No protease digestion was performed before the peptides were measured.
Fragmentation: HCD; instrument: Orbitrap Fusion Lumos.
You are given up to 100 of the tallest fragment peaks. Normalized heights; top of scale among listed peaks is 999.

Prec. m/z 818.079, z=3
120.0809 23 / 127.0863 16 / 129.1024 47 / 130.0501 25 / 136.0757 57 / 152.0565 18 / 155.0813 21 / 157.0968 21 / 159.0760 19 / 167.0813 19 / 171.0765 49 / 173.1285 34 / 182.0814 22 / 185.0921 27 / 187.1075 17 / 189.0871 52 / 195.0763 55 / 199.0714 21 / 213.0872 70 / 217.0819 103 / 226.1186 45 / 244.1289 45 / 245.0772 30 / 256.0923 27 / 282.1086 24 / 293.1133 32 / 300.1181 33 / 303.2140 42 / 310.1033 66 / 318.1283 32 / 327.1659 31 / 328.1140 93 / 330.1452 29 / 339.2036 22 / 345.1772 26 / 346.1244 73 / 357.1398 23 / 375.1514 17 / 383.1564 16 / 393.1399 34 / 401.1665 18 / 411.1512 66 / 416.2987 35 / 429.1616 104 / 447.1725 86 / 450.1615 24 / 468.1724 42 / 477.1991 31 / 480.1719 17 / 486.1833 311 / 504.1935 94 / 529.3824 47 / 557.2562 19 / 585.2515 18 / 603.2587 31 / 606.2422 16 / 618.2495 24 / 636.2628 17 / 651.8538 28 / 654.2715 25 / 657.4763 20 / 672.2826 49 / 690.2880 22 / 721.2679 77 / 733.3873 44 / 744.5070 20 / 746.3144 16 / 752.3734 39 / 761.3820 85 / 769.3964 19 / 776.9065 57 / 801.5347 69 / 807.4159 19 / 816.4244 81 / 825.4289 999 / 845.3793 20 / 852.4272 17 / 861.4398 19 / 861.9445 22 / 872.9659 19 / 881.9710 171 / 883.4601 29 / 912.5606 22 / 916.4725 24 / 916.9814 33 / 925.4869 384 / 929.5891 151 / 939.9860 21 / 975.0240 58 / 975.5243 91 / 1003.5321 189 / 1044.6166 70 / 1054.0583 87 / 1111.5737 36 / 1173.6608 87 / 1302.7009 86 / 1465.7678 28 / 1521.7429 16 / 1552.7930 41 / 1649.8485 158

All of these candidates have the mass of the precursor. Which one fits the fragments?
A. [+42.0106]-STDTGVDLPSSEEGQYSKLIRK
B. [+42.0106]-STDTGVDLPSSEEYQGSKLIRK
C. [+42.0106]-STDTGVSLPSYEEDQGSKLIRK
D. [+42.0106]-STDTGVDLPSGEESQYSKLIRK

Final answer: C, [+42.0106]-STDTGVSLPSYEEDQGSKLIRK. The b and y ions that match come to 15 for A, 17 for B, 29 for C and 15 for D.

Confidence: 0.99
Fragment annotation:
* 129.1024 = y1-H2O
* 130.0501 = b1
* 136.0757 = imm Y
* 157.0968 = int. GV
* 159.0760 = int. TG
* 167.0813 = int. PS-H2O
* 185.0921 = int. PS
* 187.1075 = int. VS
* 189.0871 = int. TD-CO
* 199.0714 = int. TD-H2O
* 213.0872 = b2-H2O
* 217.0819 = int. TD
* 226.1186 = int. GVS-H2O
* 244.1289 = int. GVS
* 245.0772 = int. ED
* 293.1133 = int. YE
* 303.2140 = y2
* 318.1283 = a3
* 328.1140 = b3-H2O
* 345.1772 = int. TGVS
* 346.1244 = b3
* 375.1514 = int. TDTG
* 416.2987 = y3
* 429.1616 = b4-H2O
* 447.1725 = b4
* 477.1991 = int. PSYE
* 486.1833 = b5-H2O
* 504.1935 = b5
* 529.3824 = y4
* 585.2515 = b6-H2O
* 603.2587 = b6
* 606.2422 = int. PSYEE
* 651.8538 = y11(2+)
* 657.4763 = y5
* 672.2826 = b7-H2O
* 690.2880 = b7
* 721.2679 = int. PSYEED
* 733.3873 = y12(2+)
* 744.5070 = y6
* 776.9065 = y13(2+)
* 801.5347 = y7
* 816.4244 = y14-H2O(2+)
* 825.4289 = y14(2+)
* 872.9659 = y15-H2O(2+)
* 881.9710 = y15(2+)
* 912.5606 = y8-NH3
* 916.9814 = y16-NH3(2+)
* 925.4869 = y16(2+)
* 929.5891 = y8
* 975.0240 = y17(2+)
* 975.5243 = y17(2+) iso1
* 1003.5321 = y18(2+)
* 1044.6166 = y9
* 1054.0583 = y19(2+)
* 1111.5737 = y20(2+)
* 1173.6608 = y10
* 1302.7009 = y11
* 1465.7678 = y12
* 1552.7930 = y13
* 1649.8485 = y14